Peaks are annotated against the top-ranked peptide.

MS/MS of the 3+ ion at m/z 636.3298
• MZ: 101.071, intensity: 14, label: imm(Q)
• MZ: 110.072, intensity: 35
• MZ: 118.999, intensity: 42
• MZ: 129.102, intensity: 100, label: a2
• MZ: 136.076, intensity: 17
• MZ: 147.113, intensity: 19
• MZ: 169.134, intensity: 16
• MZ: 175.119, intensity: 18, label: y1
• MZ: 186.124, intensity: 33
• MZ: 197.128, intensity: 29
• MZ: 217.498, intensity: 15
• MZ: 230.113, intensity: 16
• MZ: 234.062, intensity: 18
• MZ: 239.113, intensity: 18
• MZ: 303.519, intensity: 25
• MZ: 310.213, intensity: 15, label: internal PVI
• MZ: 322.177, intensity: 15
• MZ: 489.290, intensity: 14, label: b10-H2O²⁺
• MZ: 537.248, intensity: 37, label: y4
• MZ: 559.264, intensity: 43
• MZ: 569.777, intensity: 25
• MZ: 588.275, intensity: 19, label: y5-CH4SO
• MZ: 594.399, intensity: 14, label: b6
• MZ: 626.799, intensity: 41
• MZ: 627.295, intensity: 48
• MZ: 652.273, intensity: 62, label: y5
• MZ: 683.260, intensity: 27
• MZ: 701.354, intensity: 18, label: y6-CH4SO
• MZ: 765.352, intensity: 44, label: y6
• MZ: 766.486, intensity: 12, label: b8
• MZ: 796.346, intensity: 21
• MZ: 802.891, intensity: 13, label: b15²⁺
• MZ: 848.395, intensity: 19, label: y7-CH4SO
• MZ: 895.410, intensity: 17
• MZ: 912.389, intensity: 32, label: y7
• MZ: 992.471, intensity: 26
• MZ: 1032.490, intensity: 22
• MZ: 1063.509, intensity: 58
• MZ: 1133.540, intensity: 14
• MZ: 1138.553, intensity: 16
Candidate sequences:
#1 VGKPVITATQM[Oxidation]LDSM[Oxidation]QR (almost certain)
Elemental formula: C79H139N23O27S2
Calculated mass: 1905.9652 Da
Precursor mass error: +1.2 ppm
Explained intensity: 40%
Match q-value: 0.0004
Observed mass: 1905.968 Da
Residues whose order the peaks leave open: V1-I6, T7-A8, T9-Q10, S14-M15

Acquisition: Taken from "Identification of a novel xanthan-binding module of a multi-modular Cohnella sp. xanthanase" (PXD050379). Source organism: Cohnella sp. Sample conditions: strain: 56 VKM B-36720; genome: JAZDQE000000000; material: culture supernatant (secretome); extract: in-gel tryptic digest. The proteins had been digested by trypsin. These are HCD spectra acquired on Q Exactive HF.